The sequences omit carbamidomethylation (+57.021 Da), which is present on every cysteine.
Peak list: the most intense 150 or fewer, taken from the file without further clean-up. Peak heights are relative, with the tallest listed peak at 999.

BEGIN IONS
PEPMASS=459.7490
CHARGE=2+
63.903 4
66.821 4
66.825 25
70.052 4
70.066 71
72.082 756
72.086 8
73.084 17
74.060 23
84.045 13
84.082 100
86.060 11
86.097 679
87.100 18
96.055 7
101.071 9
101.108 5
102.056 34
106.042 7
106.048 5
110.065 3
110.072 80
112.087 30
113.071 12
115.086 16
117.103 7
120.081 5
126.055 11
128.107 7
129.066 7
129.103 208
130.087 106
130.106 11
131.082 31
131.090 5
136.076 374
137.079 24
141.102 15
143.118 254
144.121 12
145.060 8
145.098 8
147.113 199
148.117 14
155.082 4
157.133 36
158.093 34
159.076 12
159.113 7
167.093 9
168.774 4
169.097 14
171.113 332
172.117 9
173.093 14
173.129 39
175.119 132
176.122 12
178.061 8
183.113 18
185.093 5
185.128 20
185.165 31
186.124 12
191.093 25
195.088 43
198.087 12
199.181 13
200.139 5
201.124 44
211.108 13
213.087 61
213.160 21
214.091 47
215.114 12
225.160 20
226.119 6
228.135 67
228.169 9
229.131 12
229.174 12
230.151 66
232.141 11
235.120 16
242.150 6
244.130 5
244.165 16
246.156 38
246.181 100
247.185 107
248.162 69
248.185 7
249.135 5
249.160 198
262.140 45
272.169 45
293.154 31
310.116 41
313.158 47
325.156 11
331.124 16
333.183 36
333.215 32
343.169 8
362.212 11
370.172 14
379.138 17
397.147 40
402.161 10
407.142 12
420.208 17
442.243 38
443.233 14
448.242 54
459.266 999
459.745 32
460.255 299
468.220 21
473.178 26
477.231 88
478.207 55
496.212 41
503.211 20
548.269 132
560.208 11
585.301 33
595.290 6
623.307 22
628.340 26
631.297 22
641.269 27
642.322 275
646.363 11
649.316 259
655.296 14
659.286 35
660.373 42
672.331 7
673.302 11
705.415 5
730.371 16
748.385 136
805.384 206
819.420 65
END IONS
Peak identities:
ion	m/z
imm V	72.082
b2	171.113
y7	649.316
a2	143.118
y1-H2O	129.103
y1	147.113
y8	748.385
y6	548.269
y1-NH3	130.087
imm K-NH3	84.082
y5	477.231
y9	819.420
y2	262.140
prec++	459.745
imm T	74.060
y4	420.208
imm V isotope	73.084
int GSAD	331.124
y8-H2O	730.371
y1 isotope	148.117
a2 isotope	144.121
y1-H2O isotope	130.106
b2 isotope	172.117
imm K	101.108
y2-H2O	244.130
y1-NH3 isotope	131.090
Call: VAVTAGSADK
Conf.: firm
Elemental formula: C38H67N11O15; Error: +1.8 ppm; Intensity explained: 33%; Backbone bonds with an ion: 8 of 9; Protein: Phthiocerol synthesis polyketide synthase type I PpsC (ppsC1, A0ABY3Z7M3); Organism: Streptomyces rimosus; Observed mass: 917.483 Da; Order taken from the database: S7-A8

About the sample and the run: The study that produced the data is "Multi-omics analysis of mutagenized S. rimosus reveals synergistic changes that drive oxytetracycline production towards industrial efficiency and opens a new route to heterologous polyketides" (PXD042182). The specimen is from Streptomyces rimosus subsp. rimosus. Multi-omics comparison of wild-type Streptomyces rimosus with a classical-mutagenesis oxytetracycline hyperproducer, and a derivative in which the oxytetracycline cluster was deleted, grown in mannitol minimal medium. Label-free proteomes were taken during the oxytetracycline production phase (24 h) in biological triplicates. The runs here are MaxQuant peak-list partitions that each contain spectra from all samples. The protein sample was treated with trypsin for digestion. Measured on Q Exactive HF. Where isotope peaks gave a fragment's charge, it was converted to its singly charged m/z.